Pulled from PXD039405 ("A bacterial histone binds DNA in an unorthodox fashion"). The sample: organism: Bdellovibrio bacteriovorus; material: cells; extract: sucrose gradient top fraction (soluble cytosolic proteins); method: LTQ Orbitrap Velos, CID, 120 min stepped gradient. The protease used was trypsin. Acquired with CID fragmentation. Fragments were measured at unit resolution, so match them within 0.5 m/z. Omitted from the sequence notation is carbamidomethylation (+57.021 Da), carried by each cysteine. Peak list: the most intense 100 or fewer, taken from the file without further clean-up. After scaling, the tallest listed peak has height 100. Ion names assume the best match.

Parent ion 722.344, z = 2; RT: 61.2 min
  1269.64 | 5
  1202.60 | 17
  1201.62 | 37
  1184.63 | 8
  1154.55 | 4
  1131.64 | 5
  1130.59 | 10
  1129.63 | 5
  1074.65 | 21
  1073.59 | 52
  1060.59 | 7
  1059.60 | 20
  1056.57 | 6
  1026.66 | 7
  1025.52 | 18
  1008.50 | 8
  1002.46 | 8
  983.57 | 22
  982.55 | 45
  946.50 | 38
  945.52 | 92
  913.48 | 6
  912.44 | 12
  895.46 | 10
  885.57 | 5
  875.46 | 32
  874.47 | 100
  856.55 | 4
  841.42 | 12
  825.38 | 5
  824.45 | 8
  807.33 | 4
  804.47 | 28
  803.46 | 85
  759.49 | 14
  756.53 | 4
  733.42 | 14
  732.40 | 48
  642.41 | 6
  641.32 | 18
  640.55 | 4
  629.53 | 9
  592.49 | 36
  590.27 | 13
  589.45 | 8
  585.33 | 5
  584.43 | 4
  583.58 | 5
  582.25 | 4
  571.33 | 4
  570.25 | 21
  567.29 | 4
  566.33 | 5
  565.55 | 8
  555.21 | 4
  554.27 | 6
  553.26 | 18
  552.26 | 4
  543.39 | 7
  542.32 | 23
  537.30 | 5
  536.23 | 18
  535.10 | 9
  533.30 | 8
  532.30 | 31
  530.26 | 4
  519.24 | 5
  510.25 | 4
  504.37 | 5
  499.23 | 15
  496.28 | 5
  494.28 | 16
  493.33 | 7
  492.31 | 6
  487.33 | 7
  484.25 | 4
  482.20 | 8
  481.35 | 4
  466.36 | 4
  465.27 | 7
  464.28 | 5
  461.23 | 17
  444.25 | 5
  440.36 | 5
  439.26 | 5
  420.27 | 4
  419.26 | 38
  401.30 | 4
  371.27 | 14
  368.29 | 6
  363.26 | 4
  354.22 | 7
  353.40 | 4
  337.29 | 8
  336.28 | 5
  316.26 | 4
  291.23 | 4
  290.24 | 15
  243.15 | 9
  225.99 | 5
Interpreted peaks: y2 = 290.24, y3 = 419.26, y4 = 532.30, y6 = 732.40, y7 = 803.46, y8 = 874.47, y9 = 945.52, y10 = 1073.59, y11 = 1201.62, b2 = 243.15, b3 = 371.27, b4 = 499.23, b5 = 570.25, b6 = 641.32, b8 = 841.42, b9 = 912.44, b10 = 1025.52, b11 = 1154.55, b12 = 1269.64, y3-H2O = 401.30, y5-H2O = 585.33, y8-H2O = 856.55, y10-NH3 = 1056.57, y11-NH3 = 1184.63, y11-H2O 2+ = 592.49, b3-NH3 = 354.22, b4-H2O = 481.35, b4-NH3 = 482.20, b5-H2O = 552.26, b5-NH3 = 553.26, b8-NH3 = 824.45, b9-NH3 = 895.46, b10-NH3 = 1008.50, a5 = 542.32, y3 iso1 = 420.27, y4 iso1 = 533.30, b5-NH3 iso1 = 554.27, b5 iso1 = 571.33, b6 iso1 = 642.41, y6 iso1 = 733.42, y7 iso1 = 804.47, b8-NH3 iso1 = 825.38, y8 iso1 = 875.46, b9 iso1 = 913.48, y9 iso1 = 946.50, b10 iso1 = 1026.66, y10 iso1 = 1074.65, y11 iso1 = 1202.60
Peptide call: NQQQAAAEAIEDR, 0.99
Modifications: none; Elemental formula: C57H94N20O24; Taxon: Bdellovibrio bacteriovorus; Precursor neutral mass: 1442.673 Da; Residues the ladder does not order: N1-Q2